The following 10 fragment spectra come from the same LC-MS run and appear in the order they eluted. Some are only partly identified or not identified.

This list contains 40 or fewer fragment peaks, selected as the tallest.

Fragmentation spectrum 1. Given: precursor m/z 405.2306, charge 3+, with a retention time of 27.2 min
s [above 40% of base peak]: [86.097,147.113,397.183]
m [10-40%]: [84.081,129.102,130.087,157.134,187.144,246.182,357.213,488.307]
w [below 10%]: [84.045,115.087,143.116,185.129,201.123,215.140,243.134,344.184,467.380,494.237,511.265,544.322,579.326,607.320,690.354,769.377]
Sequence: not identified
Observed mass: 1212.670 Da

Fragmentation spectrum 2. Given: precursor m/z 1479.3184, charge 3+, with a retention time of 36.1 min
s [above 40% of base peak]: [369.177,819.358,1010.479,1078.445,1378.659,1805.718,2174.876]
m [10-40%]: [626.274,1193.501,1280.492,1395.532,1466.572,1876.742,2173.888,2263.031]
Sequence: no peptide assigned
Observed mass: 4434.933 Da

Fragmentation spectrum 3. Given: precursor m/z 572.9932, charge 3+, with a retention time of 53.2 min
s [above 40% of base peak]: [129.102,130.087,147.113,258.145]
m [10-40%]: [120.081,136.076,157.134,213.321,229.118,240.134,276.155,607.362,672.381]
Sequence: KPETINYRTLKPEK 0.60
Observed mass: 1715.958 Da
Annotated peaks:
129.102 → y1-H2O+
130.087 → y1-NH3+
136.076 → imm(Y)
147.113 → y1+
258.145 → y2-H2O+
276.155 → y2+

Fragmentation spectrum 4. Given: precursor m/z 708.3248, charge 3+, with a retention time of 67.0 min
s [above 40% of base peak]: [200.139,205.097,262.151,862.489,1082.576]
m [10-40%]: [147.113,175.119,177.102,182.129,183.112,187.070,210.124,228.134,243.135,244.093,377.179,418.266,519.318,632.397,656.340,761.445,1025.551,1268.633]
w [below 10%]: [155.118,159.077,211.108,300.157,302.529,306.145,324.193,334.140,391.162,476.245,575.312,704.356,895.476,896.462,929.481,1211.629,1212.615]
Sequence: no reliable match
Observed mass: 2121.953 Da
Some peaks fit a peptide that may have been co-isolated: FGEGYTELTTGLK [z=2] - y1+ 147.113, b2+ 205.097, b3+ 334.140, b4+ 391.162, y4+ 418.266, y6+ 632.397, y7+ 761.445, y8+ 862.489, y9+ 1025.551, y10+ 1082.576, y12+ 1268.633

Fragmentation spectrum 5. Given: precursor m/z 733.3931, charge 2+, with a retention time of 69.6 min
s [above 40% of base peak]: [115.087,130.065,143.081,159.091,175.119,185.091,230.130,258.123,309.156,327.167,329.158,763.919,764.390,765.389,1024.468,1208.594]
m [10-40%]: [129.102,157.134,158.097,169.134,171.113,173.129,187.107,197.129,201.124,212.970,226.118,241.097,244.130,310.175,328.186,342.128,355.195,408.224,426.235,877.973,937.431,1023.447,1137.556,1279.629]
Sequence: not identified
Observed mass: 1464.772 Da

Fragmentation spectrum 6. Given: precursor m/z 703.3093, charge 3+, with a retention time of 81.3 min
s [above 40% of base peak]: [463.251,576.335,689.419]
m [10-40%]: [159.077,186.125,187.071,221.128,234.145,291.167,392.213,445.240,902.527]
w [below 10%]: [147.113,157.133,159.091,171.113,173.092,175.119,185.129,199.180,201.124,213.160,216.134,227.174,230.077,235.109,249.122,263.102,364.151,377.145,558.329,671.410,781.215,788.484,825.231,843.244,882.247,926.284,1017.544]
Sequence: unidentified
Observed mass: 2106.906 Da

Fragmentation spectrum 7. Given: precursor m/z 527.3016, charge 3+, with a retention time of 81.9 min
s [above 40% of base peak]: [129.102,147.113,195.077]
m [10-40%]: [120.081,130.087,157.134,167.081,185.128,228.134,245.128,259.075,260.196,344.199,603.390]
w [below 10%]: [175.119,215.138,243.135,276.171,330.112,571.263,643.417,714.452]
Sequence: not identified
Observed mass: 1578.883 Da

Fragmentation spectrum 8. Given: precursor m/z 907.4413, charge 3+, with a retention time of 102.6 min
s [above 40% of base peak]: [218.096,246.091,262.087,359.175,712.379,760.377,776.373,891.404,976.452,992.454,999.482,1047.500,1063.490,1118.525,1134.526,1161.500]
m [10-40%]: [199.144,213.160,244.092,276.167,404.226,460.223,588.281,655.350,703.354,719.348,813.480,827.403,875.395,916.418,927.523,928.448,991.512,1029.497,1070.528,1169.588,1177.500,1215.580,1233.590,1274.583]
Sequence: unassigned
Observed mass: 2719.302 Da
Some peaks fit a peptide that may have been co-isolated: NMITGAAQMDGAILVVAATDGPM(ox)AQTR [z=3] - b2+ 246.091, y2+ 276.167, b3+ 359.175, y3+ 404.226, b4+ 460.223, b6+ 588.281, y6+ 719.348, y7+ 776.373, y8+ 891.404, y10+ 1063.490, y11+ 1134.526, b12+ 1161.500, y12+ 1233.590, b13+ 1274.583

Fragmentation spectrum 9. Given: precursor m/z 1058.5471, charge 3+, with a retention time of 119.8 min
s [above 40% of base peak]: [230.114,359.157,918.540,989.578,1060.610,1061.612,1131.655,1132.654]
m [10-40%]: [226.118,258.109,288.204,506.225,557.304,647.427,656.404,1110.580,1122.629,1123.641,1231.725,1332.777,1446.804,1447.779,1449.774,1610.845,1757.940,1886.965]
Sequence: unknown
Observed mass: 3172.619 Da

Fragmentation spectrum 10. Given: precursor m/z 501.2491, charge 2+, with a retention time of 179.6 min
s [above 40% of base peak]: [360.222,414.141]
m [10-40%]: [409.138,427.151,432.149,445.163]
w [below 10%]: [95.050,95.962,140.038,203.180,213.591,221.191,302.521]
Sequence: unassigned
Observed mass: 1000.484 Da

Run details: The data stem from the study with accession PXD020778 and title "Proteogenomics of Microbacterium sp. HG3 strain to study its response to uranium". The origin of the sample is Microbacterium sp. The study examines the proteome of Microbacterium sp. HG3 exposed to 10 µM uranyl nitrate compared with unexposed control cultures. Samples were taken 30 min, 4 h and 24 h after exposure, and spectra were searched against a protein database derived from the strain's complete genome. The sample: strain: HG3. Proteolysis was carried out with trypsin. For these measurements the instrument was Q Exactive HF.